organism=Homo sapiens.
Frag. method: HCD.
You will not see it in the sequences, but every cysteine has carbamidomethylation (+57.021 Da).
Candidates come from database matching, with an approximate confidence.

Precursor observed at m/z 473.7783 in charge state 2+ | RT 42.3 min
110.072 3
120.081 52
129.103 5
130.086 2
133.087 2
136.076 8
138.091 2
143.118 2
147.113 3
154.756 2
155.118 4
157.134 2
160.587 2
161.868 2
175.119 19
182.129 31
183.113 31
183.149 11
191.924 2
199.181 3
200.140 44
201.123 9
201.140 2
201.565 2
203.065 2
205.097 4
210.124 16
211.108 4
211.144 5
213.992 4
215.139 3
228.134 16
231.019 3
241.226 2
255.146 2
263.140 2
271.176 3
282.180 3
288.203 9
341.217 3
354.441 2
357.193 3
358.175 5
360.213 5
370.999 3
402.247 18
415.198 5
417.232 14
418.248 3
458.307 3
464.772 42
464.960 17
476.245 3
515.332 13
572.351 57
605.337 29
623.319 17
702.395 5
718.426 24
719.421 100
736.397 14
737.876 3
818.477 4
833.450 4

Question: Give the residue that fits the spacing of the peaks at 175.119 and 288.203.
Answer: The gap is 113.084, which matches leucine or isoleucine (L/I), residue mass 113.084.

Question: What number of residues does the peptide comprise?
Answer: Residues: 8.

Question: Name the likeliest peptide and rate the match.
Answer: QVFGLNLR
How sure: 0.99

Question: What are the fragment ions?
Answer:
| m/z | ion |
|---|---|
| 120.081 | immonium F |
| 175.119 | y1 |
| 200.140 | a2 |
| 201.140 | a2 13C |
| 205.097 | internal-FG |
| 210.124 | b2-H2O |
| 211.108 | b2-NH3 |
| 228.134 | b2 |
| 271.176 | y2-NH3 |
| 288.203 | y2 |
| 341.217 | internal-LNL |
| 357.193 | b3-H2O |
| 358.175 | b3-NH3 |
| 360.213 | y6^2+ |
| 402.247 | y3 |
| 415.198 | b4-NH3 |
| 464.772 | precursor-H2O^2+ |
| 515.332 | y4 |
| 572.351 | y5 |
| 702.395 | y6-NH3 |
| 719.421 | y6 |

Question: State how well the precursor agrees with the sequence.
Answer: theoretical_mz=473.7771; error=+2.6 ppm.

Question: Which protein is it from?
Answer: Melanoma-associated antigen E2 (MAGEE2, Q8TD90), residues 138 to 145.